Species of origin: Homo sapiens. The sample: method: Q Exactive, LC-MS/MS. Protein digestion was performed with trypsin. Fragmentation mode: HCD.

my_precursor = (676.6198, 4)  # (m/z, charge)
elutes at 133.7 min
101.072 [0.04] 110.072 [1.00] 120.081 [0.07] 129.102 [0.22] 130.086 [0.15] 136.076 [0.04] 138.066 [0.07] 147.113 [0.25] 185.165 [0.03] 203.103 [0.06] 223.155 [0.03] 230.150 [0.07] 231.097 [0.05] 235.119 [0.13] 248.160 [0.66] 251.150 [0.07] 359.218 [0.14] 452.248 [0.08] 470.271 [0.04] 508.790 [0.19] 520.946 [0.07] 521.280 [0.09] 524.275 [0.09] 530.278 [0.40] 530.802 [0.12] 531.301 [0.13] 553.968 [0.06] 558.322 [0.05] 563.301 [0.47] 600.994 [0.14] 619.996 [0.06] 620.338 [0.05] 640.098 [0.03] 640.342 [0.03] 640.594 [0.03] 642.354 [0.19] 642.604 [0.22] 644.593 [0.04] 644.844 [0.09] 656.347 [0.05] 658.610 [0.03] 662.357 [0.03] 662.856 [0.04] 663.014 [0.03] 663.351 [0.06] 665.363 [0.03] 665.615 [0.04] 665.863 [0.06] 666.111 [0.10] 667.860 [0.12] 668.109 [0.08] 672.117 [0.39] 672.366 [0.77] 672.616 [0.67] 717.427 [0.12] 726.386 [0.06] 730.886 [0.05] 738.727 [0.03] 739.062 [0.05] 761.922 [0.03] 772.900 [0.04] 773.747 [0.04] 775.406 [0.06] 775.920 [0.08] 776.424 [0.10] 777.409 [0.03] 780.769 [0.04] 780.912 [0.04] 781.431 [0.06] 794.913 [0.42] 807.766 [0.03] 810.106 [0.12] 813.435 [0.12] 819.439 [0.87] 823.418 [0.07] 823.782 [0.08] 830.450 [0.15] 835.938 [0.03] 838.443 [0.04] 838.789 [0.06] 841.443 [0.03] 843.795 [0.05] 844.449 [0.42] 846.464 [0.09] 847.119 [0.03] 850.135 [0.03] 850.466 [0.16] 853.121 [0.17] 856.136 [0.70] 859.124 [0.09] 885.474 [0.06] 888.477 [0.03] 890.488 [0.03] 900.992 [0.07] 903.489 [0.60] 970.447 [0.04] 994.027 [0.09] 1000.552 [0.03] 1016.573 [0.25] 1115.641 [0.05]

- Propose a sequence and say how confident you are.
  #1 HPEAIRAVREEATQVLGEARLETK, 99%

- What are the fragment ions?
  y1 = 147.113 | y2 = 248.160 | y6 = 717.427 | y6++ = 359.218 | y7 = 846.464 | y8 = 903.489 | y8++ = 452.248 | y9 = 1016.573 | y9++ = 508.790 | y10 = 1115.641 | y10++ = 558.322 | y18++ = 1000.552 | y21+++ = 780.769 | y22+++ = 823.782 | y23+++ = 856.136 | y23++++ = 642.354 | b2 = 235.119 | b11++ = 644.844 | b13++ = 730.886 | b14++ = 794.913 | b14+++ = 530.278 | b15++ = 844.449 | b15+++ = 563.301 | b16++ = 900.992 | b16+++ = 600.994 | b17+++ = 619.996 | b18++ = 994.027 | b18+++ = 663.014 | b20+++ = 738.727 | b21+++ = 776.424 | b22+++ = 819.439 | b23+++ = 853.121 | y1-H2O = 129.102 | y1-NH3 = 130.086 | y2-H2O = 230.150 | y8-H2O = 885.474 | b15-NH3++ = 835.938 | precursor-H2O++++ = 672.117 | precursor-NH3++++ = 672.366 | int(ET-CO) = 203.103 | int(ET) = 231.097 | int(EAIR) = 470.271 | immonium Q = 101.072 | immonium H = 110.072 | y23++++ 13C = 642.604 | b18+++ 13C = 663.351 | precursor-NH3++++ 13C = 672.616 | b20+++ 13C = 739.062